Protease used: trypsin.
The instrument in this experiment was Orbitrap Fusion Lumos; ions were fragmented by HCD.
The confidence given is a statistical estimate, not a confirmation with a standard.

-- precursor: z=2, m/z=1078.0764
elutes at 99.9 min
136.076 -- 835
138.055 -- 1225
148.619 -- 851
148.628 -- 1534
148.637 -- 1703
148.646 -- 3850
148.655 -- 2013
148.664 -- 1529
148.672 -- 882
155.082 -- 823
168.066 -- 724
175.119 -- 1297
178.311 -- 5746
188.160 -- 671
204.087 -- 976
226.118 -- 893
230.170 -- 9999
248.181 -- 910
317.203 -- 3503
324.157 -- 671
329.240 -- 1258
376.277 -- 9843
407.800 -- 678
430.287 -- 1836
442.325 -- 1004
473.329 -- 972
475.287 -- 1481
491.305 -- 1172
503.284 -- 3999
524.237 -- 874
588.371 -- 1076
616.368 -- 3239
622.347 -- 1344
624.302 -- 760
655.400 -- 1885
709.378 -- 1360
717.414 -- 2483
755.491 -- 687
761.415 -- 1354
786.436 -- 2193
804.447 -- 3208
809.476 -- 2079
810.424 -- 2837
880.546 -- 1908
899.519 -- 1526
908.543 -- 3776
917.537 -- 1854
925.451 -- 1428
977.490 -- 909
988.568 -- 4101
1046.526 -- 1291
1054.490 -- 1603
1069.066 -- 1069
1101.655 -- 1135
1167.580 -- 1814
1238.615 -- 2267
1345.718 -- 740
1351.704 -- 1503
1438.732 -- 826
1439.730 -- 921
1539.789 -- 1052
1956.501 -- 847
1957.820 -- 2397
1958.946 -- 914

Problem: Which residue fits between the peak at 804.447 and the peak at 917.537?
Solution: The spacing comes out at 113.090. That corresponds to leucine or isoleucine (L/I), residue mass 113.084.

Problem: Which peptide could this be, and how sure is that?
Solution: [TMT6plex]-SWLTSLAIEDTSMDK[TMT6plex] - 0.99

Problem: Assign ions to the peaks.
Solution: 230.170 (cleaved tag), 376.277 (y1), 988.568 (b7), 503.284 (b2), 317.203 (b1), 616.368 (b3), 804.447 (b5), 810.424 (y5), 717.414 (b4), 1238.615 (y9), 786.436 (b5-H2O), 917.537 (b6), 1167.580 (y8), 1054.490 (y7), 899.519 (b6-H2O), 1351.704 (y10), 475.287 (a2), 925.451 (y6), 709.378 (y4), 622.347 (y3), 491.305 (y2), 1101.655 (b8), 588.371 (a3), 1069.066 (prec-H2O++), 1539.789 (y12), 1439.730 (y11 isotope), 1438.732 (y11), 1345.718 (b10)

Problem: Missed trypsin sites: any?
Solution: No.

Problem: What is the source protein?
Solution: Methionine S-methyltransferase (MMT1, Q9LTB2), residues 483 to 497; it is shared, with other genes numbering 2.